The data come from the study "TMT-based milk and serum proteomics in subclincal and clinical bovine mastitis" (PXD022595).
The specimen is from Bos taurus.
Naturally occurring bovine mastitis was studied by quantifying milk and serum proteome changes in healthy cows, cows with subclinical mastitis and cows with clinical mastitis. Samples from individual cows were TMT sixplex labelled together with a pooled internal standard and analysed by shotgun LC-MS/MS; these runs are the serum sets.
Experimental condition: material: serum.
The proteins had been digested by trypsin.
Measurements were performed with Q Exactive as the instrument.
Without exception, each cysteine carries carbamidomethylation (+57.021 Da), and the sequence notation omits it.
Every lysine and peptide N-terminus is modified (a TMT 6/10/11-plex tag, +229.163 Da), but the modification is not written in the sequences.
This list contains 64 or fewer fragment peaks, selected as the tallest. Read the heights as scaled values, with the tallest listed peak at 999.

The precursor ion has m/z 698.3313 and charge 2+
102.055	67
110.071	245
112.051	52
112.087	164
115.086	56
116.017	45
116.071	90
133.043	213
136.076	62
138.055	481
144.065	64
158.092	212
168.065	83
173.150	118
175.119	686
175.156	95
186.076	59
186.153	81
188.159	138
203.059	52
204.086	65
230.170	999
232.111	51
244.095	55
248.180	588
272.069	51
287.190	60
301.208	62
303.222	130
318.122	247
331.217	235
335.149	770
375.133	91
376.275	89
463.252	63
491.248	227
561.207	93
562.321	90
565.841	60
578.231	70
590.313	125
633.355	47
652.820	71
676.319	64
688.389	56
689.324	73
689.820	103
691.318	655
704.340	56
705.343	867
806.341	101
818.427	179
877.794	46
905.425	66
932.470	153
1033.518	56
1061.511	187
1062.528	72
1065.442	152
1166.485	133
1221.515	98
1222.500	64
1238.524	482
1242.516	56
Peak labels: 175.119 y1 | 335.149 y2 | 578.231 y4 | 691.318 y5 | 806.341 y6 | 1065.442 y8 | 331.217 b1 | 491.248 b2 | 590.313 b3 | 705.343 b4 | 818.427 b5 | 932.470 b6 | 1061.511 b7 | 158.092 y1-NH3 | 318.122 y2-NH3 | 561.207 y4-NH3 | 303.222 a1 | 463.252 a2 | 562.321 a3 | 1033.518 a7 | 689.324 p-H2O^2+ | 689.820 p-NH3^2+ | 375.133 int CVD | 102.055 immonium E | 112.087 immonium R-NH3 | 133.043 immonium C(cam) | 230.170 tag ion
Rank 1: TCVDINECR - almost certain
Modifications: only the fixed ones; Molecular formula: C52[13C]4H95N16[15N]O20S2; Monoisotopic mass: 1394.6485 Da; Mass error: -0.3 ppm; Explained intensity: 63%; Backbone bonds with an ion: 8 of 8; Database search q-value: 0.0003; Measured neutral mass: 1394.648 Da; Order taken from the database: none